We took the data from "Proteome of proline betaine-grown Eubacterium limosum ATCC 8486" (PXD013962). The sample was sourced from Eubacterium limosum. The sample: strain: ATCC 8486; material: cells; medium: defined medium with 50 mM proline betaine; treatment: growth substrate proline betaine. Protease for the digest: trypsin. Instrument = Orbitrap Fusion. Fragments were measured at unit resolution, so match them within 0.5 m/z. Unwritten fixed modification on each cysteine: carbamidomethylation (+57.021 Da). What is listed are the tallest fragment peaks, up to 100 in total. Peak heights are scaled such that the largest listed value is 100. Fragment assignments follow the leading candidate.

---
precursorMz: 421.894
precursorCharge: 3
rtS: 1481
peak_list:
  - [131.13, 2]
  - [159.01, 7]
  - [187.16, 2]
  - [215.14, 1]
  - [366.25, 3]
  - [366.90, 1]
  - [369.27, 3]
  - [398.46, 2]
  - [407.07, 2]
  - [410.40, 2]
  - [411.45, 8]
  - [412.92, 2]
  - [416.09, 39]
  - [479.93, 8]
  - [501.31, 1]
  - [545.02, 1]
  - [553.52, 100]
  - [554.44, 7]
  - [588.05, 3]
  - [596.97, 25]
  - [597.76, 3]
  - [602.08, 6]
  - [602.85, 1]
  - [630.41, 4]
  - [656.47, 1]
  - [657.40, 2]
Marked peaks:
- y3 +LRK, 416.09
- y6^2 +GEE, 366.25
- y8^2 +NL, 479.93
- y9^2 +F, 553.52
- y9^3, 369.27
- y10^2 +S, 596.97
- b2 +AS, 159.01
Hits:
#1 ASFNLGEELRK: 0.99
Chemical formula: C55H90N16O18
Theoretical neutral mass: 1262.6619 Da
Backbone bonds with an ion: 5 of 10
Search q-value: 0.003
Species: Eubacterium limosum
Measured neutral mass: 1262.660 Da